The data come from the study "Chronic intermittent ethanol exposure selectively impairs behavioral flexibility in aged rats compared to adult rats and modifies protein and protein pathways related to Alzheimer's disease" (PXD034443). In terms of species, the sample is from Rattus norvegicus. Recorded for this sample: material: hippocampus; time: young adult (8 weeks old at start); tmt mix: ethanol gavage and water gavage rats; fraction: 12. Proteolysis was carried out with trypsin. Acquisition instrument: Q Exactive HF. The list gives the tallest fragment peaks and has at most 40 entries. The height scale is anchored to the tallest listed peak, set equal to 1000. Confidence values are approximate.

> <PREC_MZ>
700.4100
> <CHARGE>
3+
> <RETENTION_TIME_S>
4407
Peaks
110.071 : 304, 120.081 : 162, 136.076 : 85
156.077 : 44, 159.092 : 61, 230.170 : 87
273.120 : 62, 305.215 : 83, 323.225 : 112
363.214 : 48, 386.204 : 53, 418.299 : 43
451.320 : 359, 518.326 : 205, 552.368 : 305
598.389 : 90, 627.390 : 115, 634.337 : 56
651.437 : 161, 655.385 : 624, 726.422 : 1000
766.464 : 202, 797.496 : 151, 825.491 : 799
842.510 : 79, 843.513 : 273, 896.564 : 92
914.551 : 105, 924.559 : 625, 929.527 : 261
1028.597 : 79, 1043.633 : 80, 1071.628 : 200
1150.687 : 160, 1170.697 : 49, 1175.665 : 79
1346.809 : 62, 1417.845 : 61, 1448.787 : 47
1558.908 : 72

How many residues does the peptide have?
It contains 13 residues.

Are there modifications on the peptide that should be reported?
Yes. Modification list: a TMTpro tag on the N-terminus and a TMTpro tag on K13.

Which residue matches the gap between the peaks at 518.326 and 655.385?
The separation is 137.059, consistent with histidine (H) at residue mass 137.059.

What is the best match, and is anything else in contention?
(tmtpro)-NVHAVVFVYDVTK(tmtpro) - 99%

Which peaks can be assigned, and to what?
Imm-H: 110.07
Imm-F: 120.08
Imm-Y: 136.08
cleaved tag: 305.22
y_1+: 451.32
b_2+: 518.33
y_2+: 552.37
a_3+: 627.39
y_3+: 651.44
b_3+: 655.39
b_4+: 726.42
y_4+: 766.46
a_5+: 797.50
b_5+: 825.49
a_6+: 896.56
b_6+: 924.56
y_5+: 929.53
y_6+: 1028.60
a_7+: 1043.63
b_7+: 1071.63
b_8+: 1170.70
y_7+: 1175.67
b_10+: 1448.79